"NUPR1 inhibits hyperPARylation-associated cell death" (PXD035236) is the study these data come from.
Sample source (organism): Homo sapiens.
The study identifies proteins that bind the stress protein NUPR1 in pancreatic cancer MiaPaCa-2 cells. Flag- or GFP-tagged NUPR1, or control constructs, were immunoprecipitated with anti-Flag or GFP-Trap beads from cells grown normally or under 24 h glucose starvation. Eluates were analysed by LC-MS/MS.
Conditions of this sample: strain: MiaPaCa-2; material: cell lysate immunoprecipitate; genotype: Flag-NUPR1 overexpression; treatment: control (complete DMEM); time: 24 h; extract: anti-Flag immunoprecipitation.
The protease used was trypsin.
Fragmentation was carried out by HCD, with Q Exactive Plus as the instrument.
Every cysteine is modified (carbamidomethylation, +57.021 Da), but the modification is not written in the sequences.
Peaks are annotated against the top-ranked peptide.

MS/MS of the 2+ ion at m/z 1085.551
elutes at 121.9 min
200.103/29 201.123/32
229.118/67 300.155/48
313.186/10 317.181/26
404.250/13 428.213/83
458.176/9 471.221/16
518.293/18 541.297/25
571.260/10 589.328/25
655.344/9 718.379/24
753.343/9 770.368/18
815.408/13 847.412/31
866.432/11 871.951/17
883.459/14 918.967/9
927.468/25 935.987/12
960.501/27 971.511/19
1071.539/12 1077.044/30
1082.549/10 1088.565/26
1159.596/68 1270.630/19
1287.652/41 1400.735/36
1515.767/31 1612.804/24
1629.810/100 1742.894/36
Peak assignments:
404.250  y3+ +KEK
518.293  y4+ +N
589.328  y5+ +A
718.379  y6+ +E
847.412  y7+ +E
960.501  y8+ +L
1088.565  y9+ +Q
1159.596  y10+ +A
1287.652  y11+ +Q
1400.735  y12+ +L
1515.767  y13+ +D
1629.810  y14+ +N
815.408  y14++
1742.894  y15+ +I
871.951  y15++
935.987  y16++ +Q
229.118  b2+ +DL
300.155  b3+ +A
428.213  b4+ +Q
541.297  b5+ +I
655.344  b6+ +N
770.368  b7+ +D
883.459  b8+ +L
1082.549  b10+ +QA
1071.539  y9-NH3+
1270.630  y11-NH3+
927.468  y16-NH3++
753.343  b7-NH3+
866.432  b8-NH3+
201.123  a2+
1077.044  precursor-NH3++
200.103  int. AQ
313.186  int. LAQ
471.221  int. QIND
Likeliest peptide: DLAQINDLQAQLEEANKEK
Probability correct: 0.99
Lower-ranked matches: none
Modified residues: none
Share of listed intensity explained: 91%
Bond coverage: 15 of 18
Source protein: Unconventional myosin-XVIIIa (MYO18A, Q92614)
Residues: 1772-1790
Species: Homo sapiens
Precursor neutral mass: 2169.087 Da
Order taken from the database: D1-L2, K17-K19